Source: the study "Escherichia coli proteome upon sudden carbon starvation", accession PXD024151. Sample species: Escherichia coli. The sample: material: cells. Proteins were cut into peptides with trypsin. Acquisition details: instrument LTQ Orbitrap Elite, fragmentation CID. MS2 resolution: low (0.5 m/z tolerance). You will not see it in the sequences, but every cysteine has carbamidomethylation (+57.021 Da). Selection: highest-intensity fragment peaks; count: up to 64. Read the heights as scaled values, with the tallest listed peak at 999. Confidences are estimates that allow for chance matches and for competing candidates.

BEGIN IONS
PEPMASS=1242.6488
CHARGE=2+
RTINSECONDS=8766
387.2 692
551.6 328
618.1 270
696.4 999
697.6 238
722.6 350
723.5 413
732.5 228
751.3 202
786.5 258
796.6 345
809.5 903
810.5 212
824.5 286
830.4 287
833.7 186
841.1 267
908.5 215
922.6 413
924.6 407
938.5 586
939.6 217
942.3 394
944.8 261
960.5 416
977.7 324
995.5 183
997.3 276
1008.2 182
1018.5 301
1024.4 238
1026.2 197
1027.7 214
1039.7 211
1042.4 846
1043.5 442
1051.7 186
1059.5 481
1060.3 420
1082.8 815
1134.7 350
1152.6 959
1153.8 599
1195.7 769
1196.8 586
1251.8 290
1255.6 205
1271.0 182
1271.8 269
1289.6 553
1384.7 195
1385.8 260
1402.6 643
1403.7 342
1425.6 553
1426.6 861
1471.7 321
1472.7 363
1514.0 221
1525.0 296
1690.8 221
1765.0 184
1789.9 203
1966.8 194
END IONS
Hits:
1) NMSDGINDLVTELSGNKPLVIPAS (0.90)
Modified residues: none
Molecular formula: C106H178N28O38S
Precursor mass error: +10.2 ppm
Share of listed intensity explained: 41%
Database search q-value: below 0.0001
Measured neutral mass: 2483.283 Da
What each peak is:
  387.2 y4
  618.1 b6
  696.4 y7
  824.5 y8
  830.4 b8-NH3
  938.5 y9
  939.6 y9 M+1
  942.3 b9-H2O
  960.5 b9
  995.5 y10
  1042.4 b10-NH3
  1043.5 b10-NH3 M+1
  1059.5 b10
  1195.7 y12
  1196.8 y12 M+1
  1289.6 b12
  1384.7 b13-H2O
  1402.6 b13
  1403.7 b13 M+1
  1472.7 b14-NH3
  1525.0 y15